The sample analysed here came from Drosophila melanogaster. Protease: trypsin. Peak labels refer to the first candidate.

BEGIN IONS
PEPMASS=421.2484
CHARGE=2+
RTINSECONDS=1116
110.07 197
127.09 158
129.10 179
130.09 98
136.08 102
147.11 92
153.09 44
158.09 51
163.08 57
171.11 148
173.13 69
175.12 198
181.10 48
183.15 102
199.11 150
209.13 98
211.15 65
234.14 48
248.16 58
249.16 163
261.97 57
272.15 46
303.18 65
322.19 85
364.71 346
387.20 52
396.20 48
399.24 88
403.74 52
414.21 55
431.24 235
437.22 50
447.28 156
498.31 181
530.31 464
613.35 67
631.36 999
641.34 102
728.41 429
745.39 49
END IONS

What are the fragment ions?
y5: 631.36
y4: 530.31
y6: 728.41
y6++: 364.71
y3: 431.24
y1: 175.12
int. PT: 199.11
int. PT-CO: 171.11
a2: 183.15
y5-H2O: 613.35
b2: 211.15
y2: 303.18
y3-NH3: 414.21
y1-NH3: 158.09
int. PT-H2O: 181.10

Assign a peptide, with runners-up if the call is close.
LPTVQQR
Confidence in the match: firm

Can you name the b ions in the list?
b2.

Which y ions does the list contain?
y1, y2, y3, y4, y5 and y6.

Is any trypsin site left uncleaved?
Count: 0.

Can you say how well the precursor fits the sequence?
Expected m/z 421.2482; deviation +0.6 ppm.